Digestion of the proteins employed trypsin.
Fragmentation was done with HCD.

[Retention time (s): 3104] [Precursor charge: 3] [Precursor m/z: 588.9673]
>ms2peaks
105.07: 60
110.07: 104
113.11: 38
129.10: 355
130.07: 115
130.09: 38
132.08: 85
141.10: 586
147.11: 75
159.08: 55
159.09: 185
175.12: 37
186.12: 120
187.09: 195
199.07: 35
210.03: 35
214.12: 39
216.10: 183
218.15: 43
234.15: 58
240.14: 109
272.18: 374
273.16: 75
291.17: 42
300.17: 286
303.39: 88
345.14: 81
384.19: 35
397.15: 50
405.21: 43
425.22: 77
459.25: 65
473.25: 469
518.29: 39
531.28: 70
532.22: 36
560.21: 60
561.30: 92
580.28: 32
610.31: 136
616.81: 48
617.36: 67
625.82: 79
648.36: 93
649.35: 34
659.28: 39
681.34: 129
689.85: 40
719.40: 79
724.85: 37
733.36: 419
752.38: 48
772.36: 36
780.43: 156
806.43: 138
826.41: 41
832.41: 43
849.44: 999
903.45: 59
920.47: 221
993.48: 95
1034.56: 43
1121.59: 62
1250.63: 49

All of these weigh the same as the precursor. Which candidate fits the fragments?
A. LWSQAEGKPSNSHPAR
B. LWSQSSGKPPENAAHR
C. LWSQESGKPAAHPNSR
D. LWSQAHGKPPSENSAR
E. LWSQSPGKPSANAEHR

The answer is C. The number of matched b and y ions is 9 for A, 7 for B, 16 for C, 7 for D and 7 for E.

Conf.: very strong, 99%
Assigned peaks: 849.44 [y8], 473.25 [y4], 733.36 [y14^2], 272.18 [a2], 300.17 [b2], 159.09 [imm W], 216.10 [int SQ], 610.31 [y5], 681.34 [y6], 186.12 [int GK], 240.14 [int PAA], 110.07 [imm H], 561.30 [y11^2], 345.14 [int SQE], 625.82 [y12^2], 425.22 [y8^2], 273.16 [int SGK], 1121.59 [y11], 1250.63 [y12], 752.38 [y7], 616.81 [y12-18^2], 832.41 [y8-17], 1034.56 [y10], 826.41 [y15^2], 689.85 [y13^2], 175.12 [y1], 724.85 [y14-17^2]
Probable co-eluting peptide: DGSHYVINGSK (2+, m/z 588.79): 147.11 [y1], 234.15 [y2], 291.17 [y3], 397.15 [b4], 405.21 [y4], 518.29 [y5], 560.21 [b5], 617.36 [y6], 659.28 [b6], 772.36 [b7], 780.43 [y7]